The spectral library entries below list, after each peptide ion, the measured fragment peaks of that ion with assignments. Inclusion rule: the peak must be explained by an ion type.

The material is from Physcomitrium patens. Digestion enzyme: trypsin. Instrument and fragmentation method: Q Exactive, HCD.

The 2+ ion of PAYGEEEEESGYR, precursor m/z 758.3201
169.097:999 <b2+> / 141.103:789 <a2+> / 1347.543:620 <y11+> / 1184.472:570 <y10+> / 136.076:421 <imm Y>
1418.551:176 <y12+> / 998.408:171 <y8+> / 869.356:156 <y7+> / 332.160:143 <b3+> / 611.280:133 <y5+>
740.320:128 <y6+> / 1127.447:106 <y9+> / 749.804:76 <precursor-NH3++>
Confidence: confident, 99%

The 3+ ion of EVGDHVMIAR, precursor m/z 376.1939
110.071:999 <imm H> / 490.282:858 <y4+> / 363.707:734 <y6++> / 449.730:687 <y8++> / 589.347:656 <y5+>
310.115:575 <int. GDH> / 175.119:571 <y1+> / 201.123:470 <a2+> / 211.107:335 <b2-H2O+> / 359.237:315 <y3+>
246.156:222 <y2+> / 104.053:201 <imm M> / 229.117:200 <b2+> / 409.182:173 <int. VGDH> / 102.055:142 <a1+>
440.726:134 <y8-H2O++> / 237.134:133 <y4-NH3++> / 412.708:97 <y7-NH3++>
Confidence: confident, 99%

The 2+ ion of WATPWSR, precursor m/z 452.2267
159.092:999 <imm W> / 545.280:799 <y4+> / 717.368:660 <y6+> / 646.325:567 <y5+> / 258.124:339 <b2+>
273.144:272 <y4++> / 230.128:272 <a2+> / 448.230:184 <y3+>
Confidence: confident, 98%

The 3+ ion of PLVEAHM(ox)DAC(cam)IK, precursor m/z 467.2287
183.149:999 <a2+> / 110.072:426 <imm H> / 211.144:399 <b2+> / 147.113:384 <y1+> / 563.271:345 <y10-CH4SO++>
130.086:325 <y1-NH3+> / 129.102:317 <y1-H2O+> / 595.270:310 <y10++> / 619.815:290 <y11-CH4SO++> / 185.165:221 <int. LV-CO>
413.697:219 <y7-CH4SO++> / 689.328:213 <y6-CH4SO+> / 481.216:187 <y8++> / 651.809:182 <y11++> / 445.895:172 <precursor-CH4SO+++>
606.286:156 <y5+> / 753.330:143 <y6+> / 445.696:134 <y7++> / 449.214:134 <y8-CH4SO++> / 133.043:128 <imm C(cam)>
491.268:124 <y4+> / 229.119:123 <int. VE> / 513.739:121 <y9-CH4SO++> / 213.160:117 <int. LV> / 260.196:113 <y2+>
545.736:113 <y9++> / 324.178:106 <b6++> / 201.123:101 <int. VE-CO> / 826.384:98 <y7-CH4SO+> / 209.103:92 <int. AH>
1026.466:88 <y9-CH4SO+> / 455.209:87 <b8++> / 890.383:71 <y7+> / 897.427:67 <y8-CH4SO+> / 961.406:66 <y8+>
537.231:56 <y9-NH3++> / 310.212:51 <b3+> / 437.216:50 <int. VEAH> / 420.225:49 <y3+> / 347.101:47 <int. DAC(cam)>
510.295:42 <b5+> / 439.256:42 <b4+> / 1090.454:42 <y9+> / 102.055:37 <imm E> / 342.204:37 <int. LVE>
536.732:36 <y9-H2O++> / 642.797:36 <y11-H2O++> / 181.108:34 <int. AH-CO> / 482.295:29 <a5+>
Confidence: confident, 99%

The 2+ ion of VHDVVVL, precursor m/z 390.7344
132.102:999 <y1+> / 550.296:871 <b5+> / 451.230:642 <b4+> / 352.161:545 <b3+> / 237.134:346 <b2+>
231.169:203 <y2+> / 522.305:200 <a5+> / 110.072:180 <imm H>
Confidence: fairly confident, 95%